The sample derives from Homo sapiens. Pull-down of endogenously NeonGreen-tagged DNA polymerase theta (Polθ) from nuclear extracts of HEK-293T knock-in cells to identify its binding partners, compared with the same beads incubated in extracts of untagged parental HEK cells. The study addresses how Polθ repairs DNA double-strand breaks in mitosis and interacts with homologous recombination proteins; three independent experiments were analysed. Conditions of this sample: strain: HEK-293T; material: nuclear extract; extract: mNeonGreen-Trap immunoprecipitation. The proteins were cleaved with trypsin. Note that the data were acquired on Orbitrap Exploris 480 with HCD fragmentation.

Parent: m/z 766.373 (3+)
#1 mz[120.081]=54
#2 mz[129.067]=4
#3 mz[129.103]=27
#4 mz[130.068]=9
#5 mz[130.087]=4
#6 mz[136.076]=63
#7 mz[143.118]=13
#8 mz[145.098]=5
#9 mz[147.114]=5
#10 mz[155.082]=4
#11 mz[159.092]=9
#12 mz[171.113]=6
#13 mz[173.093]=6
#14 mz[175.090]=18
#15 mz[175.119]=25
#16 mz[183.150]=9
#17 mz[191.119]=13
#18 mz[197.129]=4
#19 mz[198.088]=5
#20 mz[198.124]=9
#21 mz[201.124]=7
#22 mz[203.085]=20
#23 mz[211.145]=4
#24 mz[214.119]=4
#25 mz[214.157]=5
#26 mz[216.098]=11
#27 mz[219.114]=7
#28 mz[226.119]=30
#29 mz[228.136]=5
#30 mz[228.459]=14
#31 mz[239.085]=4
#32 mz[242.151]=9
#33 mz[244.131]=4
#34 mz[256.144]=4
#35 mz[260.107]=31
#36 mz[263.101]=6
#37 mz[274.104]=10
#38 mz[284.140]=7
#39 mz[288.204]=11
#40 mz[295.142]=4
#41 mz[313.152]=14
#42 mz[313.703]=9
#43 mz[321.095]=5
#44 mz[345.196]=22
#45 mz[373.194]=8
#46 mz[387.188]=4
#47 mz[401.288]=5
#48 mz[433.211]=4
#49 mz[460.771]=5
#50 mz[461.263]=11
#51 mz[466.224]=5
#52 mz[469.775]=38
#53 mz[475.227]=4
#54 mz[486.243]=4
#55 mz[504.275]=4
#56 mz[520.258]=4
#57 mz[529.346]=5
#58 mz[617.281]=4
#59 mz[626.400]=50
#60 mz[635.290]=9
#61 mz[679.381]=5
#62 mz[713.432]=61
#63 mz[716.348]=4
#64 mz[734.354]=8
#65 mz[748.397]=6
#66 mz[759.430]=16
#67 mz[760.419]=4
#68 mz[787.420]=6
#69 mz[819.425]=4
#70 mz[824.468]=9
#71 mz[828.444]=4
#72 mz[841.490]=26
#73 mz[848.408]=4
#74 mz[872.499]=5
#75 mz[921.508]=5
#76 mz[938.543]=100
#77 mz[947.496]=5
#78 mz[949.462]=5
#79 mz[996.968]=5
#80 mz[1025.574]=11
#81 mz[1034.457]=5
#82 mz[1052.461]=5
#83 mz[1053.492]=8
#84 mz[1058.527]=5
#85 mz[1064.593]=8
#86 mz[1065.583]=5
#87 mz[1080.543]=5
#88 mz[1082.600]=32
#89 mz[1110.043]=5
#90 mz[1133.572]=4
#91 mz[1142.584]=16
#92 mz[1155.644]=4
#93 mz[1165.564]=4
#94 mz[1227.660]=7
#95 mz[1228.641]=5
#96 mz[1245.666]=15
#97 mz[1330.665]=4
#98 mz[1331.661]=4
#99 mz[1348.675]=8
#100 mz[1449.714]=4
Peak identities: 175.12 is y1 +R, 288.20 is y2 +I, 401.29 is y3 +L, 529.35 is y4 +Q, 626.40 is y5 +P, 313.70 is y5++, 713.43 is y6 +S, 841.49 is y7 +Q, 938.54 is y8 +P, 469.78 is y8++, 1025.57 is y9 +S, 1082.60 is y10 +G, 1245.67 is y11 +Y, 1348.68 is y12 +C, 1449.71 is y13 +T, 203.09 is b2 +MA, 260.11 is b3 +G, 373.19 is b4 +I, 520.26 is b5 +F, 635.29 is b6 +D, 734.35 is b7 +V, 848.41 is b8 +N, 1052.46 is b10 +TC, 824.47 is y7-NH3, 921.51 is y8-NH3, 460.77 is y8-H2O++, 461.26 is y8-NH3++, 1064.59 is y10-H2O, 1065.58 is y10-NH3, 1227.66 is y11-H2O, 1228.64 is y11-NH3, 1330.67 is y12-H2O, 617.28 is b6-H2O, 716.35 is b7-H2O, 1034.46 is b10-H2O, 175.09 is a2, 345.20 is a4, 129.07 is internal AG, 143.12 is internal GI-CO, 171.11 is internal GI, 198.09 is internal NT-H2O, 198.12 is internal PQ-CO, 214.12 is internal VN, 214.16 is internal QL-CO, 216.10 is internal NT, 226.12 is internal PQ, 242.15 is internal QL, 263.10 is internal FD, 295.14 is internal SPQ-H2O, 313.15 is internal SPQ, 433.21 is internal GIFD, 120.08 is Imm-F, 136.08 is Imm-Y, 1331.66 is y12-H2O isotope
Shortlist: {"MAGIFDVNTCYGSPQSPQLIR": "99%"}
PTMs: none | Chemical formula: C100H157N27O31S2 | Theoretical neutral mass: 2296.0980 Da | Matched intensity: 74% | Cleavages seen: 19 of 20 | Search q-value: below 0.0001 | From protein: Nucleoporin NDC1 (NDC1, Q9BTX1) | Organism: Homo sapiens | Observed mass: 2296.097 Da | Residues the ladder does not order: M1-A2